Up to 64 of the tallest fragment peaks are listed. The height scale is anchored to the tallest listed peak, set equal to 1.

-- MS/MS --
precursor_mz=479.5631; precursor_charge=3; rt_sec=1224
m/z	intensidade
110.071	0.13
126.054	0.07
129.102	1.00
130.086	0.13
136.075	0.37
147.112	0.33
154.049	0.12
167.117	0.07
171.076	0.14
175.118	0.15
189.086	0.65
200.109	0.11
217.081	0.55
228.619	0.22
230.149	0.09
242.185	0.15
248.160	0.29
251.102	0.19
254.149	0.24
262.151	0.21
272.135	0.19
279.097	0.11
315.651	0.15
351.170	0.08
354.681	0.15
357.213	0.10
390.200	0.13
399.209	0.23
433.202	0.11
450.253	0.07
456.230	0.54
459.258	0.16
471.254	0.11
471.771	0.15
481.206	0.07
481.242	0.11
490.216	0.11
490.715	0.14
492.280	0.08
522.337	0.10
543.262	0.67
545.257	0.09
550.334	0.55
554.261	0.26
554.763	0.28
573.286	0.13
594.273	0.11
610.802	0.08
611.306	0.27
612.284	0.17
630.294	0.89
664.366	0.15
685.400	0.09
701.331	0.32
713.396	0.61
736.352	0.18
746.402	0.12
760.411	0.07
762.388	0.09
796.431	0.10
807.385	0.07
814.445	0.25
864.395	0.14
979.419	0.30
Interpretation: SELKDYASSGHSR
Est. probability: 0.99
Other candidates: -
Modified residues: none
Formula: C59H93N19O23
Calculated mass: 1435.6692 Da
Matched intensity: 56%
Backbone bonds with an ion: 11 of 12
Order not shown by the fragments: S1-E2
Identified fragments:
- y6, 630.294
- y5, 543.262
- a2, 189.086
- b2, 217.081
- y4, 456.230
- imm(Y), 136.075
- y7, 701.331
- y9, 979.419
- y10^2+i, 554.763
- y10^2, 554.261
- y3, 399.209
- y4^2, 228.619
- y2, 262.151
- int(DY-CO), 251.102
- y5^2, 272.135
- b6, 736.352
- y6-H2O, 612.284
- y1, 175.118
- int(LK), 242.185
- y6^2, 315.651
- y8, 864.395
- imm(H), 110.071
- b5, 573.286
- y3^2, 200.109
- y9^2, 490.216
- int(DY), 279.097
- int(LKD), 357.213
- y10-H2O^2, 545.257
- y7^2, 351.170
- y11^2, 610.802
- b7, 807.385
- y9-H2O^2, 481.206

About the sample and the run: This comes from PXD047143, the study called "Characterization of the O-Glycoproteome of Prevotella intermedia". This sample is of Prevotella intermedia ATCC 25611 = DSM 20706 origin. Experimental condition: strain: ATCC 25611. enzyme=trypsin. Mass spectrometer: Orbitrap Fusion Lumos.